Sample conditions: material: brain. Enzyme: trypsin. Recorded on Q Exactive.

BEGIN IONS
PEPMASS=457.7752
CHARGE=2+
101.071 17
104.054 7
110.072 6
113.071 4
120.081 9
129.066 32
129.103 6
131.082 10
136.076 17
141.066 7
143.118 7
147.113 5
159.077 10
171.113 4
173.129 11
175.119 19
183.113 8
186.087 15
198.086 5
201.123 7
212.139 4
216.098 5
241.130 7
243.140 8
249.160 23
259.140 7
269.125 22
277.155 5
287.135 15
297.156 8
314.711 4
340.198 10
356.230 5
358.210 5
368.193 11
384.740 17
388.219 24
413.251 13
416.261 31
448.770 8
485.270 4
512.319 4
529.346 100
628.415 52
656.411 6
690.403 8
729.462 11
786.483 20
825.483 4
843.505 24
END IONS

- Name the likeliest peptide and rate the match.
  1. AGGTVLQLR (99%)

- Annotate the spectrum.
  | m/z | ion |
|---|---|
| 175.119 | y1 |
| 416.261 | y3 |
| 529.346 | y4 |
| 628.415 | y5 |
| 314.711 | y5²⁺ |
| 729.462 | y6 |
| 786.483 | y7 |
| 843.505 | y8 |
| 129.066 | b2 |
| 186.087 | b3 |
| 287.135 | b4 |
| 512.319 | y4-NH3 |
| 356.230 | y6-H2O²⁺ |
| 384.740 | y7-H2O²⁺ |
| 413.251 | y8-H2O²⁺ |
| 269.125 | b4-H2O |
| 368.193 | b5-H2O |
| 101.071 | a2 |
| 259.140 | a4 |
| 448.770 | prec-H2O²⁺ |
| 131.082 | internal GT-CO |
| 141.066 | internal GT-H2O |
| 159.077 | internal GT |
| 173.129 | internal TV-CO |
| 183.113 | internal TV-H2O |
| 198.086 | internal GGT-H2O |
| 201.123 | internal TV |
| 216.098 | internal GGT |

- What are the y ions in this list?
  y1, y3, y4, y5, y6, y7 and y8.

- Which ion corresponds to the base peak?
  Ion y4 is the peak at m/z 529.346: the last 4 residues (LQLR), charge 1+.

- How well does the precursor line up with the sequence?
  The m/z should be 457.7745 in theory, so the error is +1.5 ppm.

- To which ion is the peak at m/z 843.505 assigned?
  The signal at m/z 843.505 is annotated y8: the last 8 residues (GGTVLQLR), charge 1+.